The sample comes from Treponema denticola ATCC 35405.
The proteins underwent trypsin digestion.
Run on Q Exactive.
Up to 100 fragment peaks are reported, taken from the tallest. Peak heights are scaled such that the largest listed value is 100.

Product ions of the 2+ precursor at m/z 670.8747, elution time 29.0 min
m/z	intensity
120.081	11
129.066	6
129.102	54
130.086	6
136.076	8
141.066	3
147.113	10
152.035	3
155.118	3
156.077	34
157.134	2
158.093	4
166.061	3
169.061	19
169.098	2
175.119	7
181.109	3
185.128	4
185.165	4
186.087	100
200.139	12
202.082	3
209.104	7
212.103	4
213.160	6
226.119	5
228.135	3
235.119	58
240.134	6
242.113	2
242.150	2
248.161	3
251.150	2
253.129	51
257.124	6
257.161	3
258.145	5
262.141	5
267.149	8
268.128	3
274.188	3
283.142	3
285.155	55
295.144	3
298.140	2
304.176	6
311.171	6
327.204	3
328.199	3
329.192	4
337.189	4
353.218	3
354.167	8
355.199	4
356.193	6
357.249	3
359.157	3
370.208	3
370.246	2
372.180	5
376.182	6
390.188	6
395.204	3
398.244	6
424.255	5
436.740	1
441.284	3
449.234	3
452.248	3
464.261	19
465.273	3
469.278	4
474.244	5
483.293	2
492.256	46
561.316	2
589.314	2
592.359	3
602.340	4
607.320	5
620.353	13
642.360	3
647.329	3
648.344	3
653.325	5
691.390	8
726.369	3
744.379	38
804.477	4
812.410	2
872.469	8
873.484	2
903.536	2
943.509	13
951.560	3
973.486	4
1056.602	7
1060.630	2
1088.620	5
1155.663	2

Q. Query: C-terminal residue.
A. Histidine, written H.

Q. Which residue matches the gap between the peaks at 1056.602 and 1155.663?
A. Here the gap is 99.061, a match for valine (V) with its residue mass of 99.068.

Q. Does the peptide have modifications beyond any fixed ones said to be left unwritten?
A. Negative.

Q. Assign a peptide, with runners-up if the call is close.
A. GQVLAKPGSIHPH
Confidence: high
Other contenders: nothing close

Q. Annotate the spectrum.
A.
y1	156.08
internal LA-CO	157.13
a2	158.09
b2-NH3	169.06
internal LA	185.13
internal VL-CO	185.17
b2	186.09
internal AK	200.14
internal VL	213.16
internal QV	228.14
y2-H2O	235.12
internal GSI-H2O	240.13
internal PGS	242.11
internal IH	251.15
y2	253.13
a3	257.16
internal GSI	258.15
b3-H2O	267.15
b3-NH3	268.13
b3	285.16
internal PGSI	355.20
internal KPGS	370.21
a4	370.25
y3-H2O	372.18
y3	390.19
internal GSIH	395.20
b4	398.24
y8²⁺	436.74
a5	441.28
b5-NH3	452.25
b5	469.28
internal PGSIH	492.26
internal PGSIHP	589.31
y12²⁺	642.36
y6	647.33
y7-H2O	726.37
y7	744.38
y8	872.47
y9	943.51
b10	951.56
y10	1056.60
a11	1060.63
b11	1088.62
y11	1155.66

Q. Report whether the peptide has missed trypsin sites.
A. Missed cleavages: none.

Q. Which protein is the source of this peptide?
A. Elongation factor Tu (tuf, Q73PN3), residues 291 to 303.

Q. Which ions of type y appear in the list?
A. y1, y2, y3, y6, y7, y8, y9, y10, y11 and y12.

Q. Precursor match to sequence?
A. With a calculated m/z of 670.8753, the error comes to -0.9 ppm.